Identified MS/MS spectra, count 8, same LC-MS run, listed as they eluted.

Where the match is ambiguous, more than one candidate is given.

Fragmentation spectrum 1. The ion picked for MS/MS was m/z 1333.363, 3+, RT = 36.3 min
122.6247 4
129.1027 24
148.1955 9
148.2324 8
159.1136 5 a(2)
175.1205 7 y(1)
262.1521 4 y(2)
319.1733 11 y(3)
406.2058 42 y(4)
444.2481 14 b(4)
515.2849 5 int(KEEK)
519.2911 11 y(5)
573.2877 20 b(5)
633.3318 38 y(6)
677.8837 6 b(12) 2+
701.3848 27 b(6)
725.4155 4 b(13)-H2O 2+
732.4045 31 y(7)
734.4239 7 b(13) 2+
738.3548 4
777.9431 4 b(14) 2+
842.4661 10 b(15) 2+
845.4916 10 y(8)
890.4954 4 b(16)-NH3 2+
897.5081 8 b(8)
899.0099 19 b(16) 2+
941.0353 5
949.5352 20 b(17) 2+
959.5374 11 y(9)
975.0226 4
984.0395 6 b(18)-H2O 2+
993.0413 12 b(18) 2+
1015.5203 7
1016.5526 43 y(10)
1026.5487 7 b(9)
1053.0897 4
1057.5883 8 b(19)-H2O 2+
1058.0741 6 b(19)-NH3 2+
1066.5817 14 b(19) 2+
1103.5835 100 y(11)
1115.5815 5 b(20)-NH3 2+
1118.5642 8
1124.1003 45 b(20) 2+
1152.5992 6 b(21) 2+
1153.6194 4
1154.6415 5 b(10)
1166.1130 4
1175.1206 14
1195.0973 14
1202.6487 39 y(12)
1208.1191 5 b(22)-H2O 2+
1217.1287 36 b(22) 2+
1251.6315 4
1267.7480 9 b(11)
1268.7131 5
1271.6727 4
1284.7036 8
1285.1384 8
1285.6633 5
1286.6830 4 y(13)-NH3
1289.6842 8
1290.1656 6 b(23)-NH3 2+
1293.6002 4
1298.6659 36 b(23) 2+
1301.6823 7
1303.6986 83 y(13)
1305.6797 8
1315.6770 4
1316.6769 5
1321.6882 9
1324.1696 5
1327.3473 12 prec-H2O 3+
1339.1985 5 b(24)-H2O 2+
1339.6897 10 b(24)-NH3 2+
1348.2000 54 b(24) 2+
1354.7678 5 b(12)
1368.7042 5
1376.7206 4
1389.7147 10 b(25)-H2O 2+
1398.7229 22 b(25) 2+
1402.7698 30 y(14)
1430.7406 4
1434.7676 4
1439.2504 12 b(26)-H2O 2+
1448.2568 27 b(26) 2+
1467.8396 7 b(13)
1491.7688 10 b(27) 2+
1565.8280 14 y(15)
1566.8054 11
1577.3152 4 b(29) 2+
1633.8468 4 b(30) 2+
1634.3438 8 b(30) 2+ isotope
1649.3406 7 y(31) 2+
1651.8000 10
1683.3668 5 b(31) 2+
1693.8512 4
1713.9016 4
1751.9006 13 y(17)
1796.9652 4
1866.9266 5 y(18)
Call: SVKEEKPVEKLSISELTSFDGEYVTVSGNIVNISGSR
Assignment confidence: firm, 99%
Next best: -
Explained intensity: 81% | Species: Methanococcus maripaludis | Neutral mass: 3997.067 Da

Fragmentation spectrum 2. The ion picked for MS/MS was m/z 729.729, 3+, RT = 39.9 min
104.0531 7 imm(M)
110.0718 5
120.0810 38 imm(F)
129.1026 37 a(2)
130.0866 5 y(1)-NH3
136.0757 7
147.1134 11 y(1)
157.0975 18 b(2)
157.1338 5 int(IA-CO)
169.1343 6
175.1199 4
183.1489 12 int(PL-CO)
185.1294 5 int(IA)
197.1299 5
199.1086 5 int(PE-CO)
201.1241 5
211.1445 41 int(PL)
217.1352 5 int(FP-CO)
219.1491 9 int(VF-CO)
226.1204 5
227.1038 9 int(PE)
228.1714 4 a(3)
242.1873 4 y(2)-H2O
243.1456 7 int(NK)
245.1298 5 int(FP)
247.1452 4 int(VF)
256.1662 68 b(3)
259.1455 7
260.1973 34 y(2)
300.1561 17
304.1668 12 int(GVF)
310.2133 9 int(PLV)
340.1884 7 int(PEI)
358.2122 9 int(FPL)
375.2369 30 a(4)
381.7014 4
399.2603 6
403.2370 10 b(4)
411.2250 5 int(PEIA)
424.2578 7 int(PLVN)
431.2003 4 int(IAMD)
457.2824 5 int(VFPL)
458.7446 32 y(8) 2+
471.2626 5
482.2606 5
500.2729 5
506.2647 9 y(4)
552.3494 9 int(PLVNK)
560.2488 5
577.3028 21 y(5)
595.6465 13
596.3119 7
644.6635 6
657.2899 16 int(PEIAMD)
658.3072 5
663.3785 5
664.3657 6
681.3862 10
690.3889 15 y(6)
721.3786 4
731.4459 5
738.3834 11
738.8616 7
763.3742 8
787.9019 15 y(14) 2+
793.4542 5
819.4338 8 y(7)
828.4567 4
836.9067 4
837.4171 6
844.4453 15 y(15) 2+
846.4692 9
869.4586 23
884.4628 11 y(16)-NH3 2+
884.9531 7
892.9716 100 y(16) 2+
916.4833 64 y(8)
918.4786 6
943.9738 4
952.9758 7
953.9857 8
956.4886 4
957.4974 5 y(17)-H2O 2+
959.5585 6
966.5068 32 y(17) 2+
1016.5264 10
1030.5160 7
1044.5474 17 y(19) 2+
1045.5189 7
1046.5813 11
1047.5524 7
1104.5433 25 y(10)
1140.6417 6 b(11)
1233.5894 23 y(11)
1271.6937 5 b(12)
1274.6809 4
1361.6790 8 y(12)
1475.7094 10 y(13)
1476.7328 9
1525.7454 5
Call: VGVFPLVNKEGMPEIAMDLK
Assignment confidence: firm, 99%
Next best: -
Explained intensity: 72% | Species: Methanococcus maripaludis | Neutral mass: 2186.165 Da

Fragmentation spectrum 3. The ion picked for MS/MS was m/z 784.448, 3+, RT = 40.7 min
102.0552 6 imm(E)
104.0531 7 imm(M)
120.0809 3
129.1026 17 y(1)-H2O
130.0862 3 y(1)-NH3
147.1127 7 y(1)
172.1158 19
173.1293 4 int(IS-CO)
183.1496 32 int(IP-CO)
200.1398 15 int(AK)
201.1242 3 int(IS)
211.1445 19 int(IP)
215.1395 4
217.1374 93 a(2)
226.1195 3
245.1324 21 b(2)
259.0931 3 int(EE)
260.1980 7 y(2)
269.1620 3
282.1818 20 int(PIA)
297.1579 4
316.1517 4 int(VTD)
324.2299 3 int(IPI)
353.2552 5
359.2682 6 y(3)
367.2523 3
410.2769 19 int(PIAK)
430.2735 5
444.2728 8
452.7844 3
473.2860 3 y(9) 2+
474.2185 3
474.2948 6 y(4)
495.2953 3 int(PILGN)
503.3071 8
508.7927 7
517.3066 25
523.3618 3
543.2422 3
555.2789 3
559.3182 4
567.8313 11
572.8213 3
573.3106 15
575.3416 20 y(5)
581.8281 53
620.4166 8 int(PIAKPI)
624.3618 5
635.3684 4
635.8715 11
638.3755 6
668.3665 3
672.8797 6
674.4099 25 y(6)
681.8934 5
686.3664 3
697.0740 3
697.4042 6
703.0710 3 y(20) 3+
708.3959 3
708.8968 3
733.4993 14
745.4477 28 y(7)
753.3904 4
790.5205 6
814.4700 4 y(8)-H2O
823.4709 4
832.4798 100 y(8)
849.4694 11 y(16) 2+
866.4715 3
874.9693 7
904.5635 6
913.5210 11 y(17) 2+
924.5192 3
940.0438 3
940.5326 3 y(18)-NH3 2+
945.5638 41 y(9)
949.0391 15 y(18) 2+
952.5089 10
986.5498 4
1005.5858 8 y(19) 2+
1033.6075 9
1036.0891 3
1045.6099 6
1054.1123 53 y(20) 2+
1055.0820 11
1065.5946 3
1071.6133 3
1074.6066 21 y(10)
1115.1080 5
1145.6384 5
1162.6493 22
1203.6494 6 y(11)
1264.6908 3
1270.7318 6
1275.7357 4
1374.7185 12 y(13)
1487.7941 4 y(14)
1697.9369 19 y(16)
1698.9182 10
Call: MIPIAKPILGNEEISAVTDVLK
Assignment confidence: firm, 99%
Next best: -
Explained intensity: 63% | Species: Methanococcus maripaludis | Neutral mass: 2350.322 Da

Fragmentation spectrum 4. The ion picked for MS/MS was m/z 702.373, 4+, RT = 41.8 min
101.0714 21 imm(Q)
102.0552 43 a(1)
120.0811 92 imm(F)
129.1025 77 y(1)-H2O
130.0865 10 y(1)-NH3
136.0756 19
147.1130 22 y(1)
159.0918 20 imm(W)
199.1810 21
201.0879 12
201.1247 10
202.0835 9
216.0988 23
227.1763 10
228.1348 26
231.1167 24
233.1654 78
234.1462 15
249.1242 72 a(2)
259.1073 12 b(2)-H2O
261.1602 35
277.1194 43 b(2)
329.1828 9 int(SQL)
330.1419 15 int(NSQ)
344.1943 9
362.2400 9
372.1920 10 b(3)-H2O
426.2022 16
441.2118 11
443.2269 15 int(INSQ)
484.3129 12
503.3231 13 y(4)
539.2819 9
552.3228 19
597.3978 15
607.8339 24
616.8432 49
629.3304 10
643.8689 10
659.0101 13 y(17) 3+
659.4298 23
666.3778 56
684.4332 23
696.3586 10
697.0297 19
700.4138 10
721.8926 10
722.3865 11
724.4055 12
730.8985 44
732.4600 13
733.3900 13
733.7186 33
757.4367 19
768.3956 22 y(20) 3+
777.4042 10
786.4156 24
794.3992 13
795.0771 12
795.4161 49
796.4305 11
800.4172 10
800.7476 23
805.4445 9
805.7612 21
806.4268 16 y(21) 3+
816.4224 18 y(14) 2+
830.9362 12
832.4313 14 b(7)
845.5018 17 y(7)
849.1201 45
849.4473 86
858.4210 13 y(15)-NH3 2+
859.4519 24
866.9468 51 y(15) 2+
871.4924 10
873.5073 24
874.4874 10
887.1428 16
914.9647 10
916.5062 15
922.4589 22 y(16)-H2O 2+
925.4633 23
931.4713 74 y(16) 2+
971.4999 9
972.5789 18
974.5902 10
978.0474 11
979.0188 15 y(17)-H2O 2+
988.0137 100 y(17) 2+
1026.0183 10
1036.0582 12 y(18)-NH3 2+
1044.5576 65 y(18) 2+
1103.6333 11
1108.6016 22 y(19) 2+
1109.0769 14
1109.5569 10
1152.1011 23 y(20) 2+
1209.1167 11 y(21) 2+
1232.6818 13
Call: EFINSQLLETLDRDTDAWGVKVEK
Assignment confidence: good, 90%
Next best: -
Explained intensity: 42% | Species: Methanococcus maripaludis | Neutral mass: 2805.463 Da

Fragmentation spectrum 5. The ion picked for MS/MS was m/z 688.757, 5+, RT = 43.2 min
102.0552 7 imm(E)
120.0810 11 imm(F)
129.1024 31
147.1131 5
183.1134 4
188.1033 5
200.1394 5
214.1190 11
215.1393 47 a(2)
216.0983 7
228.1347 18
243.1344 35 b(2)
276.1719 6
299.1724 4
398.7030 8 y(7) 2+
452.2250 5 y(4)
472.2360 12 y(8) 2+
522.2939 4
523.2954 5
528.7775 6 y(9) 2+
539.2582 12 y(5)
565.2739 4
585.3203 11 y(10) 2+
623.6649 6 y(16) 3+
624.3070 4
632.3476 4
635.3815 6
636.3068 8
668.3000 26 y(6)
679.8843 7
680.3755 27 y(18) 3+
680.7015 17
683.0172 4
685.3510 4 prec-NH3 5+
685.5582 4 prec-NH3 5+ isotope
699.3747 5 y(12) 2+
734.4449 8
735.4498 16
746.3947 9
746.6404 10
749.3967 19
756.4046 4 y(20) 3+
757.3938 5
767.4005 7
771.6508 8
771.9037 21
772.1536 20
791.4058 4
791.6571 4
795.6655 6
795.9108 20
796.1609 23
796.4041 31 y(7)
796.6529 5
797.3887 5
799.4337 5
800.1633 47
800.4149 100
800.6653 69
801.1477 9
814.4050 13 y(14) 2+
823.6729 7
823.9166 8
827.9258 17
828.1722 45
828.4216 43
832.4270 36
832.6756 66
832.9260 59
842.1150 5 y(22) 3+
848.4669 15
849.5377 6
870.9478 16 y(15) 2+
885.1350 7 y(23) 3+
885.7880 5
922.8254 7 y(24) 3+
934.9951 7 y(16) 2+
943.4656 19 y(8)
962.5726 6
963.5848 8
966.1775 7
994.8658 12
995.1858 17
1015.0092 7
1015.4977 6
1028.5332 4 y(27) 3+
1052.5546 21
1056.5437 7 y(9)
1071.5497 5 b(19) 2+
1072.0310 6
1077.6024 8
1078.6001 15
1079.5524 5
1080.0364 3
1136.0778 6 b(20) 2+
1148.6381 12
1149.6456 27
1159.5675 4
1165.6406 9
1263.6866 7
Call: IENTSELEKELDGLKIDDVEIIFKESGGYR
Assignment confidence: firm, 99%
Next best: -
Explained intensity: 25% | Species: Methanococcus maripaludis | Neutral mass: 3438.749 Da

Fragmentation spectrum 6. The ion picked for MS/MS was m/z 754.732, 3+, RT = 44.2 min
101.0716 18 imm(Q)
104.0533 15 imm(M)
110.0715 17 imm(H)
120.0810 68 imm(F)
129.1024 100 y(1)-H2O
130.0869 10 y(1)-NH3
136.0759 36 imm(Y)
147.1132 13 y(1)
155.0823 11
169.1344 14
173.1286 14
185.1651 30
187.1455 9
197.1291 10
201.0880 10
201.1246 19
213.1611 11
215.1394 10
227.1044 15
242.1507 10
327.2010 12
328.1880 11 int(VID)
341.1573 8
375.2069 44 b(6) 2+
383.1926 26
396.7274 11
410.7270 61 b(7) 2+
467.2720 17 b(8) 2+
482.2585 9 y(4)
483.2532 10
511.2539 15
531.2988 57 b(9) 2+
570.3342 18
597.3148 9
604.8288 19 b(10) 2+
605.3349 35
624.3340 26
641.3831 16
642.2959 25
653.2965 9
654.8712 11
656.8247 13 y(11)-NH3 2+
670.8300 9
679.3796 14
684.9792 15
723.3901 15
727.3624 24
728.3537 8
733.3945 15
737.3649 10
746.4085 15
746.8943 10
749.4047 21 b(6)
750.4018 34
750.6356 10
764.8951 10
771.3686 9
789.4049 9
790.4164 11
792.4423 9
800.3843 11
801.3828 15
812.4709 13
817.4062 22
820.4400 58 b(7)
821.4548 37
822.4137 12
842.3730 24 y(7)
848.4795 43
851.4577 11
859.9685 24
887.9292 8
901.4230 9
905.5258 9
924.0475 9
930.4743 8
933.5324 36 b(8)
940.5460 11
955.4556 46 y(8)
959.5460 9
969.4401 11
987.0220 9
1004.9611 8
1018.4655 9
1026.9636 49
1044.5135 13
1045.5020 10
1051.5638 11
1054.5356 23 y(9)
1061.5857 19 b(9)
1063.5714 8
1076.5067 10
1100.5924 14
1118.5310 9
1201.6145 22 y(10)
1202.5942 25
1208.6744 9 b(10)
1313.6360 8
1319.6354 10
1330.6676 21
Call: HRIIDNAIQFVIDMNAYTK
Assignment confidence: firm, 99%
Next best: -
Explained intensity: 41% | Species: Methanococcus maripaludis | Neutral mass: 2261.174 Da

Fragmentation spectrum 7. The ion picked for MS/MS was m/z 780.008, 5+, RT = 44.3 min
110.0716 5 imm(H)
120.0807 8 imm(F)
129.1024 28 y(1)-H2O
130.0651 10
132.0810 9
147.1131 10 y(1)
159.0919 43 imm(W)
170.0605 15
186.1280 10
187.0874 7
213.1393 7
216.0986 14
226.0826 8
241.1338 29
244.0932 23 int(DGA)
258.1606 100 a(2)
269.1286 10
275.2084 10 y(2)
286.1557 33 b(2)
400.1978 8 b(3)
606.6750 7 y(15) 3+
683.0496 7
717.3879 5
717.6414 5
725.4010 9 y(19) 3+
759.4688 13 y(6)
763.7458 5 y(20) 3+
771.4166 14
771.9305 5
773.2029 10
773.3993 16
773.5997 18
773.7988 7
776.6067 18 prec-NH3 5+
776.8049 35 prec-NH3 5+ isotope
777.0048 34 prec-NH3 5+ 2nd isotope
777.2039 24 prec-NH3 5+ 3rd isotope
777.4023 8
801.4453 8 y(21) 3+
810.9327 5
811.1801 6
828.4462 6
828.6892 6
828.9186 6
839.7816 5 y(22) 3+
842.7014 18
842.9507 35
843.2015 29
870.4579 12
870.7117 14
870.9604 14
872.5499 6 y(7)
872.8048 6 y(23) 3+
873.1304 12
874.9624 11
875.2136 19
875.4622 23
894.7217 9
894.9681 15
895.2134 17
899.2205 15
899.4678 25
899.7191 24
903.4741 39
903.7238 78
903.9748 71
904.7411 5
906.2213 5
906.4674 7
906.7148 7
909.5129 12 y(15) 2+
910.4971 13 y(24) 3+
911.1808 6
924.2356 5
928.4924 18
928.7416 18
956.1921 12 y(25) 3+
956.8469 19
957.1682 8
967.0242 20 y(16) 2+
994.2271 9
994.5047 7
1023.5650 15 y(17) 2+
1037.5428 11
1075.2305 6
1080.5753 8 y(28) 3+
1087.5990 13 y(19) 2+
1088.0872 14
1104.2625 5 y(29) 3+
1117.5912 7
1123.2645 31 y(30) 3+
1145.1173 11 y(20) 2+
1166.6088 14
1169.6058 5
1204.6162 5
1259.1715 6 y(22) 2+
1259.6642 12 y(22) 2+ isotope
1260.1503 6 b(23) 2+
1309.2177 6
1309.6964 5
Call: WVNEGAEMLHLVDLDGALDGKRVNDEFIEEIIKK
Assignment confidence: firm, 99%
Next best: -
Explained intensity: 40% | Species: Methanococcus maripaludis | Neutral mass: 3895.004 Da

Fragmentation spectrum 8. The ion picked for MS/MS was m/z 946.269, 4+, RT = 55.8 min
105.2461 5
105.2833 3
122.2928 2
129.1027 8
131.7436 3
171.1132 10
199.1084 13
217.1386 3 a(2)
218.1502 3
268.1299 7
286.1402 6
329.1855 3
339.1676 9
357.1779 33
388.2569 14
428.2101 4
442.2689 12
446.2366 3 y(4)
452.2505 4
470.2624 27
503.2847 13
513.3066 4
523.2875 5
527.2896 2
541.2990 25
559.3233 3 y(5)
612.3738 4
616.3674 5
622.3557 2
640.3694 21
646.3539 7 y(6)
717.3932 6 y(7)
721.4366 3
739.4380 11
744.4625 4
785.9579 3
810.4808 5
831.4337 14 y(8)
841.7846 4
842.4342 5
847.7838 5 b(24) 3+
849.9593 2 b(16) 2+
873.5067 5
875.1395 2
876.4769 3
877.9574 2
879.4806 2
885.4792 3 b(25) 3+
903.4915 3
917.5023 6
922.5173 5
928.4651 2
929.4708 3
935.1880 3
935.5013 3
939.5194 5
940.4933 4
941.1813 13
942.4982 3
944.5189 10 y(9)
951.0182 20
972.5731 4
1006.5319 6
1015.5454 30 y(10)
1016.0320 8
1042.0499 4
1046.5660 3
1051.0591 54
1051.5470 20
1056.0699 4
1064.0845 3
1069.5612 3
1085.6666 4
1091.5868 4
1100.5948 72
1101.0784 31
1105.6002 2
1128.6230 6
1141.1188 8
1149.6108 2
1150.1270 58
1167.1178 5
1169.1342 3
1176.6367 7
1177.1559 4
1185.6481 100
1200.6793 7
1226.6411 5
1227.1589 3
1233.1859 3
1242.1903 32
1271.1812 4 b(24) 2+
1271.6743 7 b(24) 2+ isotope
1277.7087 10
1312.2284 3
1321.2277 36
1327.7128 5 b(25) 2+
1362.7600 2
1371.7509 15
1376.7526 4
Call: MLGEDGKKINEVTGLIKDIAEQTGLLALNASIEAAR
Assignment confidence: good, 90%
Next best: -
Explained intensity: 10% | Neutral mass: 3781.047 Da

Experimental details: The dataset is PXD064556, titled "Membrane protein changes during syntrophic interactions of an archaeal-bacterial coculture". Species in the dataset: Nitratidesulfovibrio vulgaris str. Hildenborough and Methanococcus maripaludis S2. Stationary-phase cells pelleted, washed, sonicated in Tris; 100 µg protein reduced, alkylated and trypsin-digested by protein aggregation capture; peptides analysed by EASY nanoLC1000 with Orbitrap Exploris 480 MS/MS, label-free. Sample details: treatment: monoculture; material: whole cells; medium: CCMA medium, anaerobic, 37 °C; time: stationary phase. enzyme=trypsin. The mass spectrometer used was Orbitrap Exploris 480, with HCD as the fragmentation method.